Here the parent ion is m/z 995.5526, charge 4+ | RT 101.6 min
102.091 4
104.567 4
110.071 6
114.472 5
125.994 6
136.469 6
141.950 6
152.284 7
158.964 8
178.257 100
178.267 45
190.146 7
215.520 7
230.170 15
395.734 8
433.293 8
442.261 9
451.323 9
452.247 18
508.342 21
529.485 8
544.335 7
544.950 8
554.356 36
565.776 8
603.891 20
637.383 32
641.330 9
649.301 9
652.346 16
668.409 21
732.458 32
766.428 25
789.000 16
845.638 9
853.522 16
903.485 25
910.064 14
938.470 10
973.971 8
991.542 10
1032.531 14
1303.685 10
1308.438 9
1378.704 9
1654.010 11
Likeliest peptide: [TMTpro]-KQLEVEK[TMTpro]LELQSALEEAEASLEHEEGK[TMTpro]
Chance of being right: 0.85
Next best: K[TMTpro]QLEVEK[TMTpro]LELQSALEEAEASLEHEEGK[TMTpro] (0.05)
PTMs: a TMTpro tag on the N-terminus, a TMTpro tag on K7 and a TMTpro tag on K27
Calculated monoisotopic mass: 3978.1619 Da
Cleavages seen: 11 of 26
Stretches of unproven order: K1-K7, Q11-E18, A19-L21
Labelled peaks (best match): y(1) (451.323), y(2) (508.342), y(3) (637.383), y(4) (766.428), y(5) (903.485), y(5)++ (452.247), y(6) (1032.531), y(9) (1303.685), y(9)++ (652.346), b(7)++ (732.458), b(8)++ (789.000), b(9)++ (853.522), b(10)++ (910.064), H immonium (110.071)

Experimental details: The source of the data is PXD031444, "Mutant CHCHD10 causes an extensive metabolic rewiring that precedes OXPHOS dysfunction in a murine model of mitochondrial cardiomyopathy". The sample under study is from Mus musculus. The study asks how mutant CHCHD10 drives metabolic rewiring and the mitochondrial integrated stress response in the heart before bioenergetic failure. Heart tissue from CHCHD10 knock-in mutant mice and wild-type controls was profiled by proteomics. Recorded for this sample: material: heart. Enzymatic digestion was performed using trypsin. Acquisition: HCD on Orbitrap Fusion Lumos.